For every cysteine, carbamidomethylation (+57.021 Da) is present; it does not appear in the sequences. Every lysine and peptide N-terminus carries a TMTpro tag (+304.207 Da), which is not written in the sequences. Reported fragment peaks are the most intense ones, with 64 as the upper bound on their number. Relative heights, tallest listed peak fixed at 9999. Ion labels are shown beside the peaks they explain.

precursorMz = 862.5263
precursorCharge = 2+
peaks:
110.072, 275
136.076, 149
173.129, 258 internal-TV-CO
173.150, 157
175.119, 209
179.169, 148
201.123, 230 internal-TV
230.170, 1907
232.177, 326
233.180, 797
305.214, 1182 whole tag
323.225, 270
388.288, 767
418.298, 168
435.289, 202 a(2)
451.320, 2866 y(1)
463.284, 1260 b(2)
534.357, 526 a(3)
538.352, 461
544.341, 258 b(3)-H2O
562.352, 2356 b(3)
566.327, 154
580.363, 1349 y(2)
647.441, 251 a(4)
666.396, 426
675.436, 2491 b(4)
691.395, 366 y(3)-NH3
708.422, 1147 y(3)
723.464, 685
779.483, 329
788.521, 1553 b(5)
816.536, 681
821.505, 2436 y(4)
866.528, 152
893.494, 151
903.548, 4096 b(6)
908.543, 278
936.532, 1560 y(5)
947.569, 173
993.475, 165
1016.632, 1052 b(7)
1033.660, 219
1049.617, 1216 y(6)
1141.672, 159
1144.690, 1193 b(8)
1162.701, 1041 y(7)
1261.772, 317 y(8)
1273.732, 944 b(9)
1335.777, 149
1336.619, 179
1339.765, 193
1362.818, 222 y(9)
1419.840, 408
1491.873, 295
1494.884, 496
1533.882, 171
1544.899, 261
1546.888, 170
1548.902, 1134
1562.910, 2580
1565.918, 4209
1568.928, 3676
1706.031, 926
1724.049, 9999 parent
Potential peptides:
1) GTVLLDLQEK (prob. 99%)
Theoretical neutral mass: 1723.0377 Da
Explained intensity: 63%
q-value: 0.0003
Source protein: Anion exchange protein (SLC4A1, A0A9F2NQB5)
Protein positions: 123-132
Species: Python bivittatus
Residues whose order the peaks leave open: none

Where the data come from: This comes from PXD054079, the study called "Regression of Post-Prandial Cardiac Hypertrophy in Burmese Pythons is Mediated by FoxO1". The sample derives from Python bivittatus. The sample: material: heart ventricle tissue; mixed: pooled feeding timepoints (TMT multiplex). Peptides were produced with trypsin as the protease. The mass spectrometer used for acquisition was Q Exactive HF-X. The software merged each recognised isotope cluster into one peak at charge 1.